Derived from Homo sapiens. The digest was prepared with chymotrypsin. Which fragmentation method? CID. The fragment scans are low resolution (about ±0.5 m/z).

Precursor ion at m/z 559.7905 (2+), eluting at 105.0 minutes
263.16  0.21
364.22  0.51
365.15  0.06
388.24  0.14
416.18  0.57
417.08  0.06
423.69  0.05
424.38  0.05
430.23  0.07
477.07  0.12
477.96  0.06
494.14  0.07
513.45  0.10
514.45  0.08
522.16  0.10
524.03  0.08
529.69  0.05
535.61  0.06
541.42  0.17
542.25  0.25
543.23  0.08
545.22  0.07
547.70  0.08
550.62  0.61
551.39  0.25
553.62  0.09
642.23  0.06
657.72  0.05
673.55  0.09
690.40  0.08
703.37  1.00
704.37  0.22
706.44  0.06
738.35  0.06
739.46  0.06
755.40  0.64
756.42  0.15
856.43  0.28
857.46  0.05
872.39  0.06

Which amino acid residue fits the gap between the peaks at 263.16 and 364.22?
The observed gap, 101.06, agrees with the residue mass of threonine (T), 101.05.

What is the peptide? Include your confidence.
{"TSNIPEITPF": 0.99}

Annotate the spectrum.
263.16 y2+
364.22 y3+
703.37 y6+
416.18 b4+
642.23 b6+
755.40 b7+
856.43 b8+
738.35 b7-NH3+
388.24 a4+
550.62 precursor-H2O++
365.15 y3+ iso1
417.08 b4+ iso1
704.37 y6+ iso1
756.42 b7+ iso1
857.46 b8+ iso1

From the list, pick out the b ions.
b4, b6, b7 and b8.

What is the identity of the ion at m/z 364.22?
Ion: y3+. m/z: 364.22. Corresponds to the last 3 residues (TPF), charge 1+.

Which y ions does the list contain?
y2, y3 and y6.